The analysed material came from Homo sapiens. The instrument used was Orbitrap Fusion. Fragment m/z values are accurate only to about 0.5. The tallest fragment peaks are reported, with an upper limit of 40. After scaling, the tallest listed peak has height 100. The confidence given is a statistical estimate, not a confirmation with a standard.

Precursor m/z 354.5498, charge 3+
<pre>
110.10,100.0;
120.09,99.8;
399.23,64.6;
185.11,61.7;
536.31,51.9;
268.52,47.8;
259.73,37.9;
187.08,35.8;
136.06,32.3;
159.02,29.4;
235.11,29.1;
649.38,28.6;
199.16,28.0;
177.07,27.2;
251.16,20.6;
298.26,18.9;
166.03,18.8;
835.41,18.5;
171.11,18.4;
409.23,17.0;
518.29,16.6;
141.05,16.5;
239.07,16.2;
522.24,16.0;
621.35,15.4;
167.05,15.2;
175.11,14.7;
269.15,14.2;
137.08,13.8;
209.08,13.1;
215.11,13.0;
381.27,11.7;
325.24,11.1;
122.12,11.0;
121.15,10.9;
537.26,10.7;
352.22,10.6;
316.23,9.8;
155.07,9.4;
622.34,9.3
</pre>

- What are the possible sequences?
  1. LLGELHTLR(+10) [99%]

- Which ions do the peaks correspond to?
  110.10 H immonium | 399.23 y3 | 185.11 y1 | 536.31 y4 | 268.52 y4++ | 649.38 y5 | 199.16 a2 | 298.26 y2 | 835.41 y7 | 409.23 y7-H2O++ | 518.29 y4-H2O | 209.08 b2-H2O | 325.24 y5++ | 537.26 y4 M+1

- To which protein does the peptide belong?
  Pericentriolar material 1 protein (PCM1, Q15154), residues 413 to 421.

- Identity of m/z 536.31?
  m/z 536.31 corresponds to y4, i.e. the last 4 residues (HTLR), charge 1+.

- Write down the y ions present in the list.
  y1, y2, y3, y4, y5 and y7.

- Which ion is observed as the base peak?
  m/z: 110.10 | Ion: H immonium | Description: the immonium ion of histidine